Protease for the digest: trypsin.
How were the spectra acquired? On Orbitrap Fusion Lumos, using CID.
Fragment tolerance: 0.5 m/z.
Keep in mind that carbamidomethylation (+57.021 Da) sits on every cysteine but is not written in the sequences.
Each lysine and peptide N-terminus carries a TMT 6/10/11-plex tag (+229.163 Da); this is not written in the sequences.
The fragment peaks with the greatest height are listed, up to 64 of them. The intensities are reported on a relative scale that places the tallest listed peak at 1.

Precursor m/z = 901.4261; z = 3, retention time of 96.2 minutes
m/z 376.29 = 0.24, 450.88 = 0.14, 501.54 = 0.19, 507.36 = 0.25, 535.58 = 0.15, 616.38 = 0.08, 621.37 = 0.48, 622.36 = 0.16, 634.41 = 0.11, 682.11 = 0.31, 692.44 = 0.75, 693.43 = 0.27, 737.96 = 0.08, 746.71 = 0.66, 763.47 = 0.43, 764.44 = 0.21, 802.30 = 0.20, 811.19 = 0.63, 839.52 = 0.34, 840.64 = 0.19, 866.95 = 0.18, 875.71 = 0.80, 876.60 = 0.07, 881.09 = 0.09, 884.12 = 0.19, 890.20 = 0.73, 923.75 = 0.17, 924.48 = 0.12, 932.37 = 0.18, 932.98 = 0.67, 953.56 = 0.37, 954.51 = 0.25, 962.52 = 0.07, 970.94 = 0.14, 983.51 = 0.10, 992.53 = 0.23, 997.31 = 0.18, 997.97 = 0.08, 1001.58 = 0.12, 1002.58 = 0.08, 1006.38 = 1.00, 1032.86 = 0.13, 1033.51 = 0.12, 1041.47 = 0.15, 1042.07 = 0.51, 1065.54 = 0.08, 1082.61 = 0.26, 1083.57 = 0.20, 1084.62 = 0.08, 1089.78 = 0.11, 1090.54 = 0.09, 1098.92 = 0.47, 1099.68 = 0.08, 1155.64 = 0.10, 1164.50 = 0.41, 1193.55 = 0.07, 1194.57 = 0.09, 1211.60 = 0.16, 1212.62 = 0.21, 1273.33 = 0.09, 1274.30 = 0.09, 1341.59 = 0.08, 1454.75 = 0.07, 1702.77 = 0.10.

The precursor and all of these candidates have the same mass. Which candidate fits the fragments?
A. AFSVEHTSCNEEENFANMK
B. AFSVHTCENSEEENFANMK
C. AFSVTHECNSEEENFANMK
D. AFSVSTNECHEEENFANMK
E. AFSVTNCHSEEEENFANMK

Answer: A
Per candidate, the matched b and y ions number 24 for A, 20 for B, 21 for C, 21 for D and 19 for E.

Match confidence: almost certain
Peak annotations: [(376.29, "y1"), (450.88, "b6++"), (501.54, "b7++"), (507.36, "y2"), (621.37, "y3"), (622.36, "y3 13C"), (634.41, "b4"), (682.11, "b10++"), (692.44, "y4"), (693.43, "y4 13C"), (746.71, "b11++"), (763.47, "b5"), (764.44, "b5 13C"), (811.19, "b12++"), (839.52, "y5"), (840.64, "y5 13C"), (875.71, "b13++"), (932.37, "b14++"), (953.56, "y6"), (954.51, "y6 13C"), (983.51, "b7-H2O"), (1001.58, "b7"), (1002.58, "b7 13C"), (1006.38, "b15++"), (1041.47, "b16++"), (1065.54, "y7-NH3"), (1082.61, "y7"), (1083.57, "y7 13C"), (1098.92, "b17++"), (1193.55, "y8-H2O"), (1194.57, "y8-NH3"), (1211.60, "y8"), (1454.75, "y10")]